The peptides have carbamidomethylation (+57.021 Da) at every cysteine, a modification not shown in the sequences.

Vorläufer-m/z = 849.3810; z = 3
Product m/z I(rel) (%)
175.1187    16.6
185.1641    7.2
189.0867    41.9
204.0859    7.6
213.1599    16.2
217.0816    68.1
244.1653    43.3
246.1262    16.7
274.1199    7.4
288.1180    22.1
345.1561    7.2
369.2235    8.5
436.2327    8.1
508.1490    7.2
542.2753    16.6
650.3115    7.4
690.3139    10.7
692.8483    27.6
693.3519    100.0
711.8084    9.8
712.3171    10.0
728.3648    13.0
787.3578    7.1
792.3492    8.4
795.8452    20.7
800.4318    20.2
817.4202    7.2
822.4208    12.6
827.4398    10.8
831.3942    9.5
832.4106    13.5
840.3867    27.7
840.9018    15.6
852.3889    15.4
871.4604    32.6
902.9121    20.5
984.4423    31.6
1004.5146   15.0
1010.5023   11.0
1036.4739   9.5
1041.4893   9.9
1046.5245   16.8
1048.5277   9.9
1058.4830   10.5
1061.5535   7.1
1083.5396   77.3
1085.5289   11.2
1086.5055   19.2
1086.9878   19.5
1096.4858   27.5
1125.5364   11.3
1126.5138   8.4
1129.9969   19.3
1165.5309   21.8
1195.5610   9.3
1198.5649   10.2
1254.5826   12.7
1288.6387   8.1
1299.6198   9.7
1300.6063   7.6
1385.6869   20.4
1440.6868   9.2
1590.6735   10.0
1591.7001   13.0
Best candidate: SEASGFYTICMTDPDAPSRSEPK, very strong
PTMs: only the fixed ones
Elemental formula: C107H164N28O40S2
Precursor error: +4.3 ppm
Matched intensity: 46%
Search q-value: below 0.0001
Measured neutral mass: 2545.121 Da
Order not fixed by the main ion series: S1-E2, S4-F6, C10-M11, P14-D15, P17-E21, P22-K23
Ions assigned: {"y(2)": 244.1653, "y(7)": 800.4318, "y(8)": 871.4604, "y(8)++": 436.2327, "y(10)": 1083.5396, "y(10)++": 542.2753, "y(11)": 1198.5649, "y(12)": 1299.6198, "y(12)++": 650.3115, "y(14)": 1590.6735, "y(14)++": 795.8452, "y(15)++": 852.3889, "y(16)++": 902.9121, "y(17)++": 984.4423, "y(20)++": 1129.9969, "y(21)++": 1165.5309, "b(2)": 217.0816, "b(3)": 288.1180, "a(2)": 189.0867, "internal IC-CO": 246.1262, "internal IC": 274.1199, "internal CMTD": 508.1490}

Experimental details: Source organism: Nasonia vitripennis. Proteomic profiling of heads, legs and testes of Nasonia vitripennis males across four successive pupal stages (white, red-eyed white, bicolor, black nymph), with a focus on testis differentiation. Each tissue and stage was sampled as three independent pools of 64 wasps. Tissues crushed in liquid nitrogen, lysed in PBS with 0.1% SDS and protease inhibitors; 15 µg short-run SDS-PAGE, single band in-gel reduced, alkylated, trypsin-digested; label-free nanoLC-MS/MS on Q Exactive HF. Digestion was done with trypsin. Measurements were performed with Q Exactive HF as the instrument.